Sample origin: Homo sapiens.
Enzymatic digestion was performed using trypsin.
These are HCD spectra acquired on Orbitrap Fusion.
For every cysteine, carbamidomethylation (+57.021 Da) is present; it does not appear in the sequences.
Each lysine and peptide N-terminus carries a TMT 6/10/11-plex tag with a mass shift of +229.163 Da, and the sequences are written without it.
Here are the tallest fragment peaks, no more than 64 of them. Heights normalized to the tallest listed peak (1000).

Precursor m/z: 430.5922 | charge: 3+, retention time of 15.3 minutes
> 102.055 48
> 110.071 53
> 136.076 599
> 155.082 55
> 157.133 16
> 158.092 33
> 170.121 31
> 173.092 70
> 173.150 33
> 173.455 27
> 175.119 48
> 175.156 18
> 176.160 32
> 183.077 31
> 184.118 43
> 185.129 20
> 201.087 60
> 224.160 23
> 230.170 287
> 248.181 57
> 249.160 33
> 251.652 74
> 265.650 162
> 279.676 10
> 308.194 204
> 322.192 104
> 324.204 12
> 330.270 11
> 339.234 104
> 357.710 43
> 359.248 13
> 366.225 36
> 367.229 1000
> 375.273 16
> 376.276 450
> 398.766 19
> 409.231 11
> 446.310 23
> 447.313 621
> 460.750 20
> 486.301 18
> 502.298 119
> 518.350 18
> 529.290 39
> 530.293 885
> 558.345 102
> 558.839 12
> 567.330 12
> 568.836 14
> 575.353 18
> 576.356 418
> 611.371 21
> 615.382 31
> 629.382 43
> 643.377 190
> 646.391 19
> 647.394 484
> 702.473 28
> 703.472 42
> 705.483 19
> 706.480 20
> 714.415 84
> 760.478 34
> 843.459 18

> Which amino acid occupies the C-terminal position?
The residue is lysine (K).

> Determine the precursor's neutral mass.
Neutral mass = 3 × (m/z − 1.00728) = 1288.755 Da.

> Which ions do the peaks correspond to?
102.055: imm(E) | 110.071: imm(H) | 136.076: imm(Y) | 157.133: LA-CO internal | 173.092: AE-CO internal | 183.077: AE-H2O internal | 184.118: b_1 2+ | 185.129: LA internal | 201.087: AE internal | 224.160: y_2 2+ | 230.170: tag ion | 265.650: b_2 2+ | 279.676: y_3-H2O 2+ | 322.192: b_3 2+ | 324.204: y_4 2+ | 339.234: a_1 | 357.710: b_4 2+ | 359.248: y_1-NH3 | 367.229: b_1 | 376.276: y_1 | 447.313: y_2 | 502.298: a_2 | 530.293: b_2 | 558.345: y_3-H2O | 576.356: y_3 | 615.382: a_3 | 629.382: y_4-H2O | 643.377: b_3 | 647.394: y_4 | 714.415: b_4 | 760.478: y_5 | 843.459: b_5

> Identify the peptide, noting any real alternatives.
HYLAEAK
Certainty: high, 99%